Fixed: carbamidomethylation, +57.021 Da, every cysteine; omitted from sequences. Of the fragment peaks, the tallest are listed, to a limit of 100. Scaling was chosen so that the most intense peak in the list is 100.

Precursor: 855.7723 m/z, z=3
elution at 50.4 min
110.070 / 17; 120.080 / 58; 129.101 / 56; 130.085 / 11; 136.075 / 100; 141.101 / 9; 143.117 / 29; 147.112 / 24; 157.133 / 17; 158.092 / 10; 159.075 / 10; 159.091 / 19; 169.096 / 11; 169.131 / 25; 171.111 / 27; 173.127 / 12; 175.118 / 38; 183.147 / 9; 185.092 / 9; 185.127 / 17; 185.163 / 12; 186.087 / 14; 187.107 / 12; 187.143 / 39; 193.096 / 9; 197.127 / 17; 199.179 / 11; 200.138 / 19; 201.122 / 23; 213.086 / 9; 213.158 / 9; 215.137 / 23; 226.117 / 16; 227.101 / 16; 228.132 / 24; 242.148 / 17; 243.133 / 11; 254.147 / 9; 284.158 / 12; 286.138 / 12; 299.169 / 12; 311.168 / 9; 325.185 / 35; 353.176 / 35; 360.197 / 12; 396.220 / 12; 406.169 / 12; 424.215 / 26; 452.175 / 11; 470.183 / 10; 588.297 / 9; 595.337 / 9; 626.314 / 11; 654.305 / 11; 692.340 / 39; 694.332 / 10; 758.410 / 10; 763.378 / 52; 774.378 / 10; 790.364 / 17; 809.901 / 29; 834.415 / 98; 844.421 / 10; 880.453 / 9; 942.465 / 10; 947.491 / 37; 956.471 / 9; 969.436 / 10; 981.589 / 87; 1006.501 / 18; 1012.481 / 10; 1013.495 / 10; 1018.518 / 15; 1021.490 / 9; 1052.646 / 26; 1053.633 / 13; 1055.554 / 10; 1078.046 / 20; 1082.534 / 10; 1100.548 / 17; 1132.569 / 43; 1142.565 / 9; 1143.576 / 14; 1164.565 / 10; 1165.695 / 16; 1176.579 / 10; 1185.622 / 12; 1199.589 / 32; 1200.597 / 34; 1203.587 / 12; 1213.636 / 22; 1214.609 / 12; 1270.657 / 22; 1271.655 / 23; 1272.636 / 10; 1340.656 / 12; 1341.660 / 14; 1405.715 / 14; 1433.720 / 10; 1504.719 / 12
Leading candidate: LADISRVEESLGYNAIAAGFQGQR
Confidence in the match: 99%
PTMs: none; Chemical formula: C111H177N33O37; Calculated mass: 2564.2983 Da; Mass error: -1.3 ppm; Share of listed intensity explained: 36%; Bond coverage: 12 of 23; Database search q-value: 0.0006; Observed mass: 2564.295 Da
Assigned peaks: 136.075 -> Y immonium | 834.415 -> y8 | 120.080 -> F immonium | 763.378 -> y7 | 1132.569 -> y11 | 692.340 -> y6 | 175.118 -> y1 | 947.491 -> y9 | 809.901 -> b15^2+ | 1271.655 -> b12 M+1 | 1213.636 -> b11 | 1270.657 -> b12 | 1100.548 -> b10 | 157.133 -> a2 | 185.127 -> b2 | 1405.715 -> a13 | 406.169 -> GYNA internal | 360.197 -> y3 | 299.169 -> NAI internal | 158.092 -> y1-17 | 774.378 -> b14^2+ | 1082.534 -> b10-18 | 1433.720 -> b13

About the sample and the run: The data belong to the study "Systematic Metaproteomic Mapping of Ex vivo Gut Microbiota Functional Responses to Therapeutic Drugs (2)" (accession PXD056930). Conditions of this sample: organism: human gut metagenome; material: feces (ex vivo cultured gut microbiota). Proteolysis: trypsin. The peptide ions were fragmented by HCD; the mass spectrometer was Orbitrap Exploris 480.